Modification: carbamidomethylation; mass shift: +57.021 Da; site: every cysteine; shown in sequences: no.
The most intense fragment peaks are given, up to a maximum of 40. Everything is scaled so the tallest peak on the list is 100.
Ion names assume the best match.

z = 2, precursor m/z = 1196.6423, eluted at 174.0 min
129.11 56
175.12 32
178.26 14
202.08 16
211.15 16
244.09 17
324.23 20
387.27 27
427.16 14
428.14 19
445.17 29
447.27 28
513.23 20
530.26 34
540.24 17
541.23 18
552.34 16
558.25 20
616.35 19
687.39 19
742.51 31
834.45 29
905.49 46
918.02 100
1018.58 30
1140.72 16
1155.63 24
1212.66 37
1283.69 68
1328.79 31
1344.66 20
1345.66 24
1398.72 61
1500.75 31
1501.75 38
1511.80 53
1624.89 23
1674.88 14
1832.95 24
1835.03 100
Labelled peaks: y1 +R = 175.12, y3 +VL = 387.27, y6 +GGD = 616.35, y7 +A = 687.39, y8 +F = 834.45, y9 +A = 905.49, y10 +L = 1018.58, y11 +H = 1155.63, y12 +G = 1212.66, y13 +A = 1283.69, y14 +D = 1398.72, y15 +L = 1511.80, y16 +L = 1624.89, y18 +PL = 1835.03, y18 2+ = 918.02, b2 +NS = 202.08, b5 +GEG = 445.17, b6 +I = 558.25, b5-H2O = 427.16, b5-NH3 = 428.14, b6-H2O = 540.24, b6-NH3 = 541.23, a6 = 530.26, internal IP = 211.15, internal GEG = 244.09, internal IPL = 324.23, internal PLLLD = 552.34
Best candidate: NSGEGIPLLLDAGHLAFAGGDVLR
Chance of being right: 99%
PTMs: none
Elemental formula: C106H170N30O33
Monoisotopic mass: 2391.2547 Da
Precursor error: +6.4 ppm
Share of listed intensity explained: 72%
From protein: Myo-inositol catabolism protein (iolE, Q2KAJ0)
Species: Rhizobium etli
Neutral mass: 2391.270 Da

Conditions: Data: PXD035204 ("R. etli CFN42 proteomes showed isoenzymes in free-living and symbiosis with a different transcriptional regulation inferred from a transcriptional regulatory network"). Sample source (organism): Rhizobium etli CFN 42. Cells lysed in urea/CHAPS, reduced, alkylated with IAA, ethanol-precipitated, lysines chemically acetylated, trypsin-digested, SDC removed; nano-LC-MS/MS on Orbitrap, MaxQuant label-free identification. Sample details: strain: CFN42; material: bacteroids from root nodules; setting: symbiosis with Phaseolus vulgaris; time: 18 days post-inoculation. Cleavage enzyme: trypsin. Instrument = LTQ; fragmentation = HCD.